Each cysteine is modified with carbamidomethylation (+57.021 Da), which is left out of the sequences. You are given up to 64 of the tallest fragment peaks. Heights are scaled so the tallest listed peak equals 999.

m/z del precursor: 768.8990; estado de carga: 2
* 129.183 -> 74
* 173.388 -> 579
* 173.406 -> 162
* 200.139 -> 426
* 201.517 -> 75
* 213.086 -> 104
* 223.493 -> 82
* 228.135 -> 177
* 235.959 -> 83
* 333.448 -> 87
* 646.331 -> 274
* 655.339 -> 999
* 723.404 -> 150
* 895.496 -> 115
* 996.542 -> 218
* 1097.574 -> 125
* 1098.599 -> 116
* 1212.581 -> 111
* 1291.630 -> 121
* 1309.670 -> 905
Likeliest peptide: unknown
Precursor neutral mass: 1535.783 Da

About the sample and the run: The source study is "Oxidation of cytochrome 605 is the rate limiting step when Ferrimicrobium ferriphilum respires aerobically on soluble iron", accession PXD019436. The sample under study is from Ferrimicrobium acidiphilum DSM 19497. Sample details: run type: fraction series; strain: DSM 19497; material: cells; fraction: basic reverse phase fraction 07. Proteolytic enzyme: trypsin. Instrument = Orbitrap Fusion; fragmentation = HCD.